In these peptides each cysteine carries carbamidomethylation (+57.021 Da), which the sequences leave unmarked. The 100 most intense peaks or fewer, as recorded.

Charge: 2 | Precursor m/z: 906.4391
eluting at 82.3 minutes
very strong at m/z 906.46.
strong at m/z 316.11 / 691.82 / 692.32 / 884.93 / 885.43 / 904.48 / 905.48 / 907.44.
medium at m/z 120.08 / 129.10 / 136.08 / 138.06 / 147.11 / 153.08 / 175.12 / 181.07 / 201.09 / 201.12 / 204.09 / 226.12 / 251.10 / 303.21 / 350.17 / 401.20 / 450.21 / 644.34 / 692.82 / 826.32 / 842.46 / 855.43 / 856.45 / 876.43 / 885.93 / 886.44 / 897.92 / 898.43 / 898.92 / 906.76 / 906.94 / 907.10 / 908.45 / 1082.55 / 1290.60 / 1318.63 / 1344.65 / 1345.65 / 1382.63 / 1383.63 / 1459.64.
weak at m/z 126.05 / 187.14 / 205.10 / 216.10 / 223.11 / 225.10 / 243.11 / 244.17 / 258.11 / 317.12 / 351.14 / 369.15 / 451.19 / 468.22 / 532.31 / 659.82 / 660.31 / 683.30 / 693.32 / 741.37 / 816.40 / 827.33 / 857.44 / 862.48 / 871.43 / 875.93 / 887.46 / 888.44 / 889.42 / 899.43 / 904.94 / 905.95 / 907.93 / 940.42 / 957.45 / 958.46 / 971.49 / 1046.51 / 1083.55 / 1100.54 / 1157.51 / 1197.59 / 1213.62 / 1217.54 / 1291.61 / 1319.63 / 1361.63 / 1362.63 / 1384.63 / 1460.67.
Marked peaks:
mz,ion
147.11,y1
303.21,y2
644.34,y5
855.43,y7
1082.55,y9
1197.59,y10
1344.65,y11
816.40,y14²⁺
181.07,b1
468.22,b4
957.45,b8
129.10,y1-H2O
351.14,b3-H2O
450.21,b4-H2O
940.42,b8-NH3
153.08,a1
897.92,precursor-NH3²⁺
120.08,imm. F
898.43,precursor-NH3²⁺+i
898.92,precursor-NH3²⁺+2i
899.43,precursor-NH3²⁺+3i
1083.55,y9+i
1345.65,y11+i
Shortlist:
1. [+43.0058]-HSTVFDNLPNPEDRK	strong
Elemental formula: C77H118N24O27 | Theoretical neutral mass: 1810.8598 Da | Bond coverage: 8 of 14 | Observed mass: 1810.864 Da | Order taken from the database: S2-V4, N7-L8, P9-N10, P11-D13

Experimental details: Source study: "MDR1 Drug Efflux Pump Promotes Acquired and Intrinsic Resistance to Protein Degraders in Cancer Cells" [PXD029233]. Sample origin: Homo sapiens. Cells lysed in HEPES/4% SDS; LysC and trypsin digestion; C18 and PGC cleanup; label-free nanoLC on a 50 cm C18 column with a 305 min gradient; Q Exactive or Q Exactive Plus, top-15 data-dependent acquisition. The sample: strain: SUM159; material: cancer cells; resistance: MZ1-resistant; extract: total proteome. The digest was prepared with trypsin. Fragmentation technique: HCD.